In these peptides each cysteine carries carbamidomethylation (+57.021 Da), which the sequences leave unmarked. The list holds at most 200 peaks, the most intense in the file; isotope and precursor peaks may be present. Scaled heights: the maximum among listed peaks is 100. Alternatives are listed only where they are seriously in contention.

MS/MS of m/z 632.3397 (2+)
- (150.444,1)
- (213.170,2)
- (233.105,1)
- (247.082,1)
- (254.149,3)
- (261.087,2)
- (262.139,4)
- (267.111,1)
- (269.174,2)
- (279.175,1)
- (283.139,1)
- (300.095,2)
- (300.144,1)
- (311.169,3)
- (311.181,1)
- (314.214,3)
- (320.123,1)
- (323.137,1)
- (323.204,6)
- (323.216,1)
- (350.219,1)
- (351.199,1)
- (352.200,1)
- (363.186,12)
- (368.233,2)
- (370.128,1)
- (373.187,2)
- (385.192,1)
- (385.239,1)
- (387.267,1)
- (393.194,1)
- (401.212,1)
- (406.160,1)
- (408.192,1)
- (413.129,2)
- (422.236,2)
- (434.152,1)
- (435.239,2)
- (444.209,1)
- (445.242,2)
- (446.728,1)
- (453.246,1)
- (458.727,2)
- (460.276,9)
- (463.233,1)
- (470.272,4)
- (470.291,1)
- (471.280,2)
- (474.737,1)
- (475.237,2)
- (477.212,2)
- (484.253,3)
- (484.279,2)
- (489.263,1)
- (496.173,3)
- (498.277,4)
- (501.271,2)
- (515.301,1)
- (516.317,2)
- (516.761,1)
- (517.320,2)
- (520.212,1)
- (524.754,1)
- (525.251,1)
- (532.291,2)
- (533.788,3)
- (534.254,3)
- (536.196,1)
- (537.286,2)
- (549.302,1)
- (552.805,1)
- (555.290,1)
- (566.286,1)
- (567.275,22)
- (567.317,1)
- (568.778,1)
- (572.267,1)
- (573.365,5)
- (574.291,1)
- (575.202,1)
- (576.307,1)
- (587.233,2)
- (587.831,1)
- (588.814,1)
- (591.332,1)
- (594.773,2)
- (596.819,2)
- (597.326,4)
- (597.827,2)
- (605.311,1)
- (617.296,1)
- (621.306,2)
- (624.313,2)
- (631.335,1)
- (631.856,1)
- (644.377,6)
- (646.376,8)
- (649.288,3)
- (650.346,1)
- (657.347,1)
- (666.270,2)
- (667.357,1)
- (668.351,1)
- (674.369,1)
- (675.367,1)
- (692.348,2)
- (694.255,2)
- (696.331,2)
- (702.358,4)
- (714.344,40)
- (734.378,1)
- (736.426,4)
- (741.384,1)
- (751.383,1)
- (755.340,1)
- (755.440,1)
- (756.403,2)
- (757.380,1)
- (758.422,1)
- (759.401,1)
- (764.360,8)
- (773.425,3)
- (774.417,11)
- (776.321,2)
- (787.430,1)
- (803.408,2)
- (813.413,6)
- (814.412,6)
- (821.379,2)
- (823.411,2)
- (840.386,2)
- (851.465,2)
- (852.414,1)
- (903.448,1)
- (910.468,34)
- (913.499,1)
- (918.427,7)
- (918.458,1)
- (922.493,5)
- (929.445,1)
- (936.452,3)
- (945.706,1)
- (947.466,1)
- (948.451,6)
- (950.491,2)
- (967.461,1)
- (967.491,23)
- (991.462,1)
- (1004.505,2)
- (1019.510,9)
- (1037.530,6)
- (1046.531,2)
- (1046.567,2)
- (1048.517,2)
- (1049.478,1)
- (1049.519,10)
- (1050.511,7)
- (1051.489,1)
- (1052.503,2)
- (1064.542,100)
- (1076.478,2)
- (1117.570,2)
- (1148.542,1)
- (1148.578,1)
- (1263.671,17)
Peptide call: AKPGPVFGFTDK
Confidence in the match: 0.99
Theoretical neutral mass: 1262.6659 Da; Precursor mass error: -0.9 ppm; Share of listed intensity explained: 47%; Bond coverage: 10 of 11; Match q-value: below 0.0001; Protein: L-type lectin-like domain-containing protein C126.08c (SPCC126.08c, O94401); Position in protein: 113-124; Organism: Schizosaccharomyces pombe
Peaks accounted for:
  1064.542 y10+
  714.344 y6+
  910.468 y8+
  967.491 y9+
  567.275 y5+
  1263.671 prec+
  363.186 y3+
  814.412 y7+ isotope
  813.413 y7+
  262.139 y2+
  736.426 b8-H2O+
  484.253 y9++
  254.149 int(GPV)
  475.237 y9-H2O++
  596.819 y11++
  1117.570 b11+
  696.331 y6-H2O+
  1046.531 y10-H2O+
  446.728 y8-H2O++
  555.290 int(PGPVFG)

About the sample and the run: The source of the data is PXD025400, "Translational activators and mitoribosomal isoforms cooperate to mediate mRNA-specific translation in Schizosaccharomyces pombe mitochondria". The sample originates from Schizosaccharomyces pombe 927. Digestion of the proteins employed trypsin. Measured on timsTOF Pro.